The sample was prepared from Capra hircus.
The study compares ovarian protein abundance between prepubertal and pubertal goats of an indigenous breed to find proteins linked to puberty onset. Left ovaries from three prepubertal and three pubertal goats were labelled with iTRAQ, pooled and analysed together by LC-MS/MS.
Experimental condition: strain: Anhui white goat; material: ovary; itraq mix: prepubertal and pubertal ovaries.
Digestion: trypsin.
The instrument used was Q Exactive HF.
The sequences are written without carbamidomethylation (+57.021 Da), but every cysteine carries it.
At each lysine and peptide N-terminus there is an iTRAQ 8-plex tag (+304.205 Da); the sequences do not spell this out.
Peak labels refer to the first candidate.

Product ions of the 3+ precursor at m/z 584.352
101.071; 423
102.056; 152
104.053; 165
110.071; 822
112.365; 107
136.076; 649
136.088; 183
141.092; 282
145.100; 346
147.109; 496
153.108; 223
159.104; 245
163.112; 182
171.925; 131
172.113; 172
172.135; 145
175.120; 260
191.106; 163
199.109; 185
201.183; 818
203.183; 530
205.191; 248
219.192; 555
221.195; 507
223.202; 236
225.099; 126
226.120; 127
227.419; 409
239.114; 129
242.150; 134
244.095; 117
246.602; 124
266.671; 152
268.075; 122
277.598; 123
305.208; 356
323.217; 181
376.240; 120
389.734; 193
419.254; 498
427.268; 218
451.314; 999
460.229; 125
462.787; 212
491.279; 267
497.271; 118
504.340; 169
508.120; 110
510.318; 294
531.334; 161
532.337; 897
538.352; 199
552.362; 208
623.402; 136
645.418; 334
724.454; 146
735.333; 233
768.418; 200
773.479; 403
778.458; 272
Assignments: {"451.314": "y1 +K", "552.362": "y2 +T", "778.458": "y4 +PE", "389.734": "y4^2", "419.254": "b1 +N", "532.337": "b2 +L", "645.418": "b3 +L", "773.479": "b4 +Q", "504.340": "a2", "101.071": "imm Q", "102.056": "imm E"}
Sequences that fit:
- NLLQLSPETK [0.99]
Backbone bonds with an ion: 7 of 9
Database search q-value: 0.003
Precursor neutral mass: 1750.034 Da